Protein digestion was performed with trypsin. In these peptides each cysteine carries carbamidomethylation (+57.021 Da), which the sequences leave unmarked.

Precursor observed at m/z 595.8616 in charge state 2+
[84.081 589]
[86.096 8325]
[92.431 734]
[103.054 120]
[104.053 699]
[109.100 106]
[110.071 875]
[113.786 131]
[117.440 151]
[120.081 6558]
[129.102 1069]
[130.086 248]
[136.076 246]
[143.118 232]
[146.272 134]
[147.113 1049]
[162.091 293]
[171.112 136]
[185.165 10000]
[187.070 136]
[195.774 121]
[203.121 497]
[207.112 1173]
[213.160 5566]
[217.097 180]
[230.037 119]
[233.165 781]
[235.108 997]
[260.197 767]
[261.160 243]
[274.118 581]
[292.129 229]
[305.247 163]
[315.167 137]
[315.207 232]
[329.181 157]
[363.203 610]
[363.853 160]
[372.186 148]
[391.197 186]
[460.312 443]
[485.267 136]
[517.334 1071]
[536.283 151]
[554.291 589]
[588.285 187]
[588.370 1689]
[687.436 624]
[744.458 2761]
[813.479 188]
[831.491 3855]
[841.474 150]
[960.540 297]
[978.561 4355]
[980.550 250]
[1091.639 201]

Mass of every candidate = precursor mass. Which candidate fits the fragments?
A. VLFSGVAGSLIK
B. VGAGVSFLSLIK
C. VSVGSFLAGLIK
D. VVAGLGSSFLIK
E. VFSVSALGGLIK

A, namely VLFSGVAGSLIK.

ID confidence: 0.99
Peak identities: immonium K-NH3 = 84.081; immonium L/I = 86.096; immonium F = 120.081; y1-H2O = 129.102; y1-NH3 = 130.086; int. VA-CO = 143.118; y1 = 147.113; int. VA = 171.112; a2 = 185.165; int. FS-CO = 207.112; b2 = 213.160; int. FS-H2O = 217.097; int. LF-CO = 233.165; int. FS = 235.108; y2 = 260.197; int. LF = 261.160; int. FSG-H2O = 274.118; int. FSG = 292.129; int. SGVA = 315.167; int. AGSL = 329.181; int. FSGV = 391.197; y4 = 460.312; y5 = 517.334; y6 = 588.370; y7 = 687.436; y8 = 744.458; y9-H2O = 813.479; y9 = 831.491; y10 = 978.561; y11 = 1091.639